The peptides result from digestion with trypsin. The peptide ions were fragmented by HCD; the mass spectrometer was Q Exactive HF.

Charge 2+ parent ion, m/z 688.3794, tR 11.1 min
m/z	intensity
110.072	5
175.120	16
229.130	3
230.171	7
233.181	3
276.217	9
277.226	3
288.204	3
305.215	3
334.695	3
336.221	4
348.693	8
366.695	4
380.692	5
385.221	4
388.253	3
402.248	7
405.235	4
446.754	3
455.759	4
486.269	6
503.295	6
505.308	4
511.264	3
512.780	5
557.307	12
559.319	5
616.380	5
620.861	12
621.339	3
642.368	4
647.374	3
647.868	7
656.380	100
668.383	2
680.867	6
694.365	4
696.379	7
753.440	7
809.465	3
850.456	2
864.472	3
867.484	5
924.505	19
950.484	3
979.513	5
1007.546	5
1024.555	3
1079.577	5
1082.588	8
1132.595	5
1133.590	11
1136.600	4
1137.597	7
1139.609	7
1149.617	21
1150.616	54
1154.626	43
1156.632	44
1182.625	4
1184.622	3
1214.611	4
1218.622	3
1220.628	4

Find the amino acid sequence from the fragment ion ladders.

Since the precursor at m/z 688.3794 has charge 2+, its neutral mass is 1374.744 Da.

y-ion series, C-terminus onward, starting at 19.018 (water plus a proton):
y1 175.120: +156.102 = R
y2 288.204: +113.084 = L/I
y3 402.248: +114.044 = N
y4 503.295: +101.047 = T
y5 616.380: +113.085 = L/I
y6 753.440: +137.060 = H
y7 867.484: +114.044 = N
y8 924.505: +57.021 = G
The last y ion falls 451.25 short of MH+, which corresponds to M(+15.99) with the terminal +304.21

The matched peptide reads [TMTpro]-M[Oxidation]GNHLTNLR and has a calculated mass of 1374.736 Da. The masses do not tell L from I, so that choice is not read from the ladders.

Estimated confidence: 99%
Ion assignments: 656.380 [precursor-CH4SO++] | 924.505 [y8] | 175.120 [y1] | 402.248 [y3] | 696.379 [b4-CH4SO] | 753.440 [y6] | 503.295 [y4] | 486.269 [y4-NH3] | 867.484 [y7] | 616.380 [y5] | 559.319 [b3-CH4SO] | 110.072 [H immonium] | 380.692 [b4++] | 385.221 [y3-NH3] | 305.215 [whole tag] | 809.465 [b5-CH4SO] | 288.204 [y2] | 1024.555 [b7-CH4SO] | 850.456 [y7-NH3]